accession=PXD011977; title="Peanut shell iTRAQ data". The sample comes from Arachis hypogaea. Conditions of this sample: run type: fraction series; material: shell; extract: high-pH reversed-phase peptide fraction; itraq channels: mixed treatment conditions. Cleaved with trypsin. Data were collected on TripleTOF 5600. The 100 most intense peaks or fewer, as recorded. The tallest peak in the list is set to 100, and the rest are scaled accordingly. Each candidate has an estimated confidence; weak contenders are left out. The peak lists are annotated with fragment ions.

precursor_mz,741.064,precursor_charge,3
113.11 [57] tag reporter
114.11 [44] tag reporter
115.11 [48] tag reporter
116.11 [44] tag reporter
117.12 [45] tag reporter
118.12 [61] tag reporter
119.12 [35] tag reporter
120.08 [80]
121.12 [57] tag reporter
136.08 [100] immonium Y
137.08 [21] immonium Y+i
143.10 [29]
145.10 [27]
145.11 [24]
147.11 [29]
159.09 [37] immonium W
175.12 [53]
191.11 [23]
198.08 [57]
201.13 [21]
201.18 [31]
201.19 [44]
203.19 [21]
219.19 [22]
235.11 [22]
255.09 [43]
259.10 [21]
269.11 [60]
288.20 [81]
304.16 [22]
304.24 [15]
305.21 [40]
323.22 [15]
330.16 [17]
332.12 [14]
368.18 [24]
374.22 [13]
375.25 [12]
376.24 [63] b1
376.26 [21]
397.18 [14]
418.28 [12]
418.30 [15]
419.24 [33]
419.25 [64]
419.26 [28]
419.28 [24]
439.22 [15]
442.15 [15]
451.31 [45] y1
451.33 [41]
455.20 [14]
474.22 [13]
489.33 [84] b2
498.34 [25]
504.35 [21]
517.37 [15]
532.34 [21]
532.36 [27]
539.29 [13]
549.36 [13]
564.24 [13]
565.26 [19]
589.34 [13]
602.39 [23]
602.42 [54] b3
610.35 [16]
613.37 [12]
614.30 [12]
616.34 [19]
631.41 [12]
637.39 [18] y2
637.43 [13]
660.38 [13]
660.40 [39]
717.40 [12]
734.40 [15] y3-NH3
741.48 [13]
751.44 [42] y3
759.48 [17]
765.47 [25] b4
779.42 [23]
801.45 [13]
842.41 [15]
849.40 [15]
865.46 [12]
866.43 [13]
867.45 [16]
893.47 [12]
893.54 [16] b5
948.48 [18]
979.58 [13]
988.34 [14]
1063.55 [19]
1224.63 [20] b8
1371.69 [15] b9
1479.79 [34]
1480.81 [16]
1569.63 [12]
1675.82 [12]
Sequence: [iTRAQ8plex]-AILYQSEDFVNWK[iTRAQ8plex], 99%
Explained intensity: 34%
Bond coverage: 10 of 12
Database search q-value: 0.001
Precursor neutral mass: 2220.170 Da
Residues whose order the peaks leave open: S6-D8